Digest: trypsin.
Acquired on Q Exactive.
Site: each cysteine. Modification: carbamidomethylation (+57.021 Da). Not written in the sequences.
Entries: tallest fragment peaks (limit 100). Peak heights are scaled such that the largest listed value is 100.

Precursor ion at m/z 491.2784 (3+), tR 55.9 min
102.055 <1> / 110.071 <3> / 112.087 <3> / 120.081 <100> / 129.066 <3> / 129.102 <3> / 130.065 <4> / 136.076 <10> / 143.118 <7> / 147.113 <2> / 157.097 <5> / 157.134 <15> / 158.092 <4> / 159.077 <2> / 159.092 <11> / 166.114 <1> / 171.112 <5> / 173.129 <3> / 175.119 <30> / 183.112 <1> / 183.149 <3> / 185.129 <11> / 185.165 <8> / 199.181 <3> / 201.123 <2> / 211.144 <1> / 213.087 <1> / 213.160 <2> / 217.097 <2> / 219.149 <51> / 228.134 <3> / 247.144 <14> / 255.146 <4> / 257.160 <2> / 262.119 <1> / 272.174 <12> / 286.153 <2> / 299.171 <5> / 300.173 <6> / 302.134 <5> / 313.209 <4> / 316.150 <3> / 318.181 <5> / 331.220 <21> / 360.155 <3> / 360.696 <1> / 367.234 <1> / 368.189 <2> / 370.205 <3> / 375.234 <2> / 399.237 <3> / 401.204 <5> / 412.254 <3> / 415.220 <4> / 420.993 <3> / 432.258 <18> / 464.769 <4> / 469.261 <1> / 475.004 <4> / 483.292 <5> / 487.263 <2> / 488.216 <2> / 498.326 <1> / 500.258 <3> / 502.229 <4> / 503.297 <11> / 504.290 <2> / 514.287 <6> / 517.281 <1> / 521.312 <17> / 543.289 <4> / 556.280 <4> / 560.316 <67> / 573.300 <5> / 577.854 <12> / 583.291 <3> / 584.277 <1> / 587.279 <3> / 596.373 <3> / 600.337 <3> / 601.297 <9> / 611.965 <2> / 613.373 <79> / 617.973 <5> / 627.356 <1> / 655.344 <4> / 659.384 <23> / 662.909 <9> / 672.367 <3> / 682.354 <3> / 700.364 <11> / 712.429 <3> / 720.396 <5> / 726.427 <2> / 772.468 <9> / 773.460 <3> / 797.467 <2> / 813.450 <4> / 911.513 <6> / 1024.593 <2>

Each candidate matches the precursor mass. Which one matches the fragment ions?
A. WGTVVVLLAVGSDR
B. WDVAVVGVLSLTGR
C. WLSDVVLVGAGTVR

Option C.

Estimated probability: 99%
Fragment ions: {"112.09": "imm(R-17)", "158.09": "y1-17", "159.09": "imm(W)", "175.12": "y1", "228.13": "internal VGA", "257.16": "y2-17", "272.17": "a2", "300.17": "b2", "302.13": "internal SDV", "316.15": "internal LSD", "375.23": "y3", "401.20": "internal SDVV", "415.22": "internal LSDV", "432.26": "y4", "502.23": "b4", "503.30": "y5", "543.29": "y6-17", "560.32": "y6", "573.30": "a5", "583.29": "b5-18", "601.30": "b5", "659.38": "y7", "672.37": "a6", "682.35": "b6-18", "700.36": "b6", "772.47": "y8", "813.45": "b7"}